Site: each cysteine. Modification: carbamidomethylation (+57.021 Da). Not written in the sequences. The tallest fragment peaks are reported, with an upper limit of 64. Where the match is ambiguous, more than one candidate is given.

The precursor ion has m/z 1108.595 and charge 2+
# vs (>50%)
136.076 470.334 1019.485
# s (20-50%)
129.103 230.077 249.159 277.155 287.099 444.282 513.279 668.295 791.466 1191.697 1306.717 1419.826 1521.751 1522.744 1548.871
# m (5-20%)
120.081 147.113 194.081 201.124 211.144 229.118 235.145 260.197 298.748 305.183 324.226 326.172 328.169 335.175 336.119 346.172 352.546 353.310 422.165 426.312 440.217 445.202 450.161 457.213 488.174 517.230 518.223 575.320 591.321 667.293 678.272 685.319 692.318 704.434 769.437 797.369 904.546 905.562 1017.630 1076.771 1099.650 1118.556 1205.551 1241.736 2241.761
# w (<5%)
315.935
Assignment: LYYVEELDSSLISSFPLLK [confident]
Monoisotopic mass: 2215.1664 Da
Backbone bonds with an ion: 12 of 18
Order taken from the database: L1-Y2, V4-E6, S14-F15, P16-L17
Peak assignments: 470.334 y4, 136.076 imm(Y), 277.155 b2, 791.466 y7, 249.159 a2, 129.103 y1-H2O, 1306.717 y12, 1191.697 y11, 120.081 imm(F), 440.217 b3, 904.546 y8, 260.197 y2, 797.369 b6, 1017.630 y9, 147.113 y1, 704.434 y6, 324.226 internal-PLL

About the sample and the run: This sample is of Homo sapiens origin. Dissociation method: HCD.